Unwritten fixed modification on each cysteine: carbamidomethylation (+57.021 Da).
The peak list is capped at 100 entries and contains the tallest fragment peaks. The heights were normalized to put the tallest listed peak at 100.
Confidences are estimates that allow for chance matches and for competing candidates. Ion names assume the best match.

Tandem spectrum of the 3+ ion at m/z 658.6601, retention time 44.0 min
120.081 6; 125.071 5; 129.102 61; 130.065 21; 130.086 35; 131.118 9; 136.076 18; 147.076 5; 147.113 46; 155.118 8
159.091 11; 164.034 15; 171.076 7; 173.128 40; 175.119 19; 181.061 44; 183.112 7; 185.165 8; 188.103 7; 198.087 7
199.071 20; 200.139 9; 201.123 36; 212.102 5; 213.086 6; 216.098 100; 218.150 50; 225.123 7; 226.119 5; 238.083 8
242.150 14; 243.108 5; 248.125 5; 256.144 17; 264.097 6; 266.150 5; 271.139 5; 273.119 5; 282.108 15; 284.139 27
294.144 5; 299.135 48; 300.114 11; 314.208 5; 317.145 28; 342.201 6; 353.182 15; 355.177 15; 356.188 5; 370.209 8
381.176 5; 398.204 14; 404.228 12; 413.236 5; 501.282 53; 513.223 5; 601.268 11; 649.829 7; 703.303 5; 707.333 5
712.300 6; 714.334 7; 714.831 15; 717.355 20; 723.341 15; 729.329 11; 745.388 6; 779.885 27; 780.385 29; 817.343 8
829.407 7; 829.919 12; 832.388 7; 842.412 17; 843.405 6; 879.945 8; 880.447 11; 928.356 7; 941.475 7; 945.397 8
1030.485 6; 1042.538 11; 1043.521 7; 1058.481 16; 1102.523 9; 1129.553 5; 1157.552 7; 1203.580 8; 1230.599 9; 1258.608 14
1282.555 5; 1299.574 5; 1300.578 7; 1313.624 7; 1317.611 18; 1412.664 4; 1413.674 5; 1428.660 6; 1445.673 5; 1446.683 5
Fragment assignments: 147.113 -> y1 | 218.150 -> y2 | 404.228 -> y3 | 501.282 -> y4 | 717.355 -> y6 | 832.388 -> y7 | 1102.523 -> y10 | 1203.580 -> y11 | 1317.611 -> y12 | 1445.673 -> y13 | 723.341 -> y13 2+ | 779.885 -> y14 2+ | 829.407 -> y15 2+ | 879.945 -> y16 2+ | 216.098 -> b2 | 317.145 -> b3 | 129.102 -> y1-H2O | 130.086 -> y1-NH3 | 200.139 -> y2-H2O | 201.123 -> y2-NH3 | 1300.578 -> y12-NH3 | 1428.660 -> y13-NH3 | 714.334 -> y13-H2O 2+ | 714.831 -> y13-NH3 2+ | 198.087 -> b2-H2O | 199.071 -> b2-NH3 | 299.135 -> b3-H2O | 300.114 -> b3-NH3 | 398.204 -> b4-H2O | 188.103 -> a2 | 242.150 -> internal LQ | 243.108 -> internal QN | 256.144 -> internal PW-CO | 273.119 -> internal NTG | 284.139 -> internal PW | 314.208 -> internal TVL | 355.177 -> internal PWA | 159.091 -> Imm-W | 780.385 -> y14 2+ isotope | 880.447 -> y16 2+ isotope | 1446.683 -> y13 isotope
What it could be: {"SQTVLQNTGGRN[+0.9840]SEPWAK": 0.98}
PTMs: deamidation on N12 | Precursor mass error: -0.9 ppm | Backbone bonds with an ion: 13 of 17 | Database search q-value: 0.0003

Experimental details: Proteins were proteolysed with trypsin. Note that the instrument was Q Exactive.